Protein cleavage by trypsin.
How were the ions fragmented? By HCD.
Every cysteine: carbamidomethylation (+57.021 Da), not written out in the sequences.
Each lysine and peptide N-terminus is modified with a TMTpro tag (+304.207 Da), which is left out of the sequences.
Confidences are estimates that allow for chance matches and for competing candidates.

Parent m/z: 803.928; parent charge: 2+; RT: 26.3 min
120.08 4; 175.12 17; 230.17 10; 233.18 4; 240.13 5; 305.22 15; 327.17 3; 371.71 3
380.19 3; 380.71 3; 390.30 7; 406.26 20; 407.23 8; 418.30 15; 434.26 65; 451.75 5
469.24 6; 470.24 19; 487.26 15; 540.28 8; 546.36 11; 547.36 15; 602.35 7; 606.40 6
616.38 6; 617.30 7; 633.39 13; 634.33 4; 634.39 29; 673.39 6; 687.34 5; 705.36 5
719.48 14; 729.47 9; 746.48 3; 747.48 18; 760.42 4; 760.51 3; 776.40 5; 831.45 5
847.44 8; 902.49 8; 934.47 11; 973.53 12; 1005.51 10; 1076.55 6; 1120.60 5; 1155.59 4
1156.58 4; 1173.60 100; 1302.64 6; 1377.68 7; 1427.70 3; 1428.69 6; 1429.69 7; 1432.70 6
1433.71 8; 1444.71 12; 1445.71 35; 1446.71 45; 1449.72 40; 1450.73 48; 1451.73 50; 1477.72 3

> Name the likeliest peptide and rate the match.
EPAASAAAFPSQR (99%)

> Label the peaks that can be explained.
- 120.08: immonium F
- 175.12: y1
- 240.13: int. PAA
- 305.22: intact tag
- 327.17: int. PAAS
- 380.19: y7-NH3++
- 406.26: a1
- 434.26: b1
- 469.24: int. PAASAA
- 470.24: y4-NH3
- 487.26: y4
- 602.35: b3
- 617.30: y5-NH3
- 634.33: y5
- 673.39: b4
- 705.36: y6
- 760.42: b5
- 776.40: y7
- 831.45: b6
- 847.44: y8
- 902.49: b7
- 934.47: y9
- 973.53: b8
- 1005.51: y10
- 1076.55: y11
- 1120.60: b9
- 1155.59: y12-H2O
- 1156.58: y12-NH3
- 1173.60: y12

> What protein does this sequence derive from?
Zinc finger protein 281 (ZNF281, Q9Y2X9), residues 103 to 115.

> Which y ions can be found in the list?
y1, y4, y5, y6, y7, y8, y9, y10, y11 and y12.